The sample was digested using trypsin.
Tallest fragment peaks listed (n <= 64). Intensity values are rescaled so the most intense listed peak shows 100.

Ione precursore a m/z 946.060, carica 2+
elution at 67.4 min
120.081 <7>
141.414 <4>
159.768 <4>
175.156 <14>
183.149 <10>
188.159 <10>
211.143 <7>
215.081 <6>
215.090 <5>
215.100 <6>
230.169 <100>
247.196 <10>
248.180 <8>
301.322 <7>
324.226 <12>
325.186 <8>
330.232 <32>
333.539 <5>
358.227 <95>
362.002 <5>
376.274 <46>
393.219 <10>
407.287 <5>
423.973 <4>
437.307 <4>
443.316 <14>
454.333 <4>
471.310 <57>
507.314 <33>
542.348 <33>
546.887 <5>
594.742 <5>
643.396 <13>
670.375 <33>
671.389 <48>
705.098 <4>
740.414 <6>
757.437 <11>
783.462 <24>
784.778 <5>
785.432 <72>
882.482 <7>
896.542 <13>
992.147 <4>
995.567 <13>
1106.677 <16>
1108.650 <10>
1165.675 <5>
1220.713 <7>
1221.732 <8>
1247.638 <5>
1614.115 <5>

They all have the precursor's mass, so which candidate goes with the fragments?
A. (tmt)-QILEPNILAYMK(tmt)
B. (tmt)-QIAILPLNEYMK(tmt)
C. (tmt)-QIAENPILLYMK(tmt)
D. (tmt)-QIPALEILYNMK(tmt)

The answer is C. Compare the matched b and y ions: 6 for A, 7 for B, 16 for C and 4 for D.

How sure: high, 99%
Assignments: 183.149 PI-CO internal; 211.143 PI internal; 230.169 whole tag; 324.226 PIL internal; 325.186 NPI internal; 330.232 a1; 358.227 b1; 376.274 y1; 437.307 PILL internal; 443.316 a2; 471.310 b2; 507.314 y2; 542.348 b3; 643.396 a4; 670.375 y3; 671.389 b4; 757.437 a5; 783.462 y4; 785.432 b5; 882.482 b6; 896.542 y5; 995.567 b7; 1106.677 y7; 1108.650 b8; 1220.713 y8; 1221.732 b9